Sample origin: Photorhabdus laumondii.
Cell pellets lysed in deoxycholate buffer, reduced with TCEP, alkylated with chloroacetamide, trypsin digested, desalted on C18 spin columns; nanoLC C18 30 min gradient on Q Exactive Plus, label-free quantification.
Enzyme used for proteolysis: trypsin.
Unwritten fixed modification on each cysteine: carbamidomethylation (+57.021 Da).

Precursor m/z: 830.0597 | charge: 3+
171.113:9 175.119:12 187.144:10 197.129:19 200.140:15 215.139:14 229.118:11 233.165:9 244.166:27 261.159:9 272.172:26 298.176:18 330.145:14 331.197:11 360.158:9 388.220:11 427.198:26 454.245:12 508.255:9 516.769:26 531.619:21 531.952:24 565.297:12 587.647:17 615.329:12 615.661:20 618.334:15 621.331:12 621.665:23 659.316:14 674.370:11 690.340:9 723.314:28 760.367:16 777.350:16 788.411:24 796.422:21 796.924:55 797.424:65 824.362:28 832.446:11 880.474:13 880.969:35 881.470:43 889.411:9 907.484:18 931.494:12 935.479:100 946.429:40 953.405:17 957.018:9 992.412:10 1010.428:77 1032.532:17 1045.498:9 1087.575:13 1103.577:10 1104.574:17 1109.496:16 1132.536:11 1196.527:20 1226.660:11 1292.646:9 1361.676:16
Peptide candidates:
1. FLLHYNFPPYSVGETGM[+15.9949]MGSPK: uncertain
2. FLLHYNFPPYSVGETGMM[+15.9949]GSPK: uncertain
From protein: Polyribonucleotide nucleotidyltransferase (pnp, Q7MYZ0); Residues: 376-397; Taxon: Photorhabdus laumondii; Observed mass: 2487.157 Da
Peak annotations, assuming the first:
233.165  a2
244.166  y2
261.159  b2
331.197  y3
388.220  y4
508.255  b8-NH3²⁺
516.769  b8²⁺
565.297  b9²⁺
659.316  y7-CH4SO
674.370  b5
690.340  b11²⁺
723.314  y7
760.367  y8-CH4SO
777.350  y15²⁺
788.411  b6
824.362  y8
889.411  y9-CH4SO
907.484  a7
935.479  b7
946.429  y10-CH4SO
953.405  y9
992.412  y10-H2O
1010.428  y10
1032.532  b8
1045.498  y11-CH4SO
1109.496  y11
1132.536  y12-CH4SO
1196.527  y12
1292.646  b10
1361.676  b11-H2O